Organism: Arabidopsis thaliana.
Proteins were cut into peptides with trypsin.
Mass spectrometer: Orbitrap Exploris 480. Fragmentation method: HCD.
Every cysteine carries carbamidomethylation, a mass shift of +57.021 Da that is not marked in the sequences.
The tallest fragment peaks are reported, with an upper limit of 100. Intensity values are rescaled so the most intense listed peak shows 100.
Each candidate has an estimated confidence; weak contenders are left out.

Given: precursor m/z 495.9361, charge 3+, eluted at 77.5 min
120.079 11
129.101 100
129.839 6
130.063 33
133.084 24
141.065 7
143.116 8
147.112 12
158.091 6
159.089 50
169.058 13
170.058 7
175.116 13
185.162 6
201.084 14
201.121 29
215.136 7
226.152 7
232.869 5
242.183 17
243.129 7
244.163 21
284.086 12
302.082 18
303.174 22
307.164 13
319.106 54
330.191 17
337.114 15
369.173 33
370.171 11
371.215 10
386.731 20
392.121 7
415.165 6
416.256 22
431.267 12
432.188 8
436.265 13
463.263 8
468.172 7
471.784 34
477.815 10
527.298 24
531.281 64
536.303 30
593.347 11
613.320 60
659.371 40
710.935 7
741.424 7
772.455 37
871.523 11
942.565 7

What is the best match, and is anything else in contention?
EGDIEAVLKDIAGR
Probability: 0.99
Other possibilities: nothing close

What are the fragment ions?
531.28,y5
659.37,y6
772.46,y7
471.78,y9^2
536.30,y10^2
527.30,y10-18^2
303.17,y3
416.26,y4
386.73,y7^2
330.19,y6^2
436.27,y8^2
169.06,b2-18
175.12,y1
284.09,b3-18
871.52,y8
942.57,y9
158.09,y1-17

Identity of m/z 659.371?
What appears at m/z 659.371 is y6, namely the last 6 residues (KDIAGR), charge 1+.

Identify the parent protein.
Protein THYLAKOID FORMATION 1, chloroplastic (THF1, Q9SKT0), residues 177 to 190.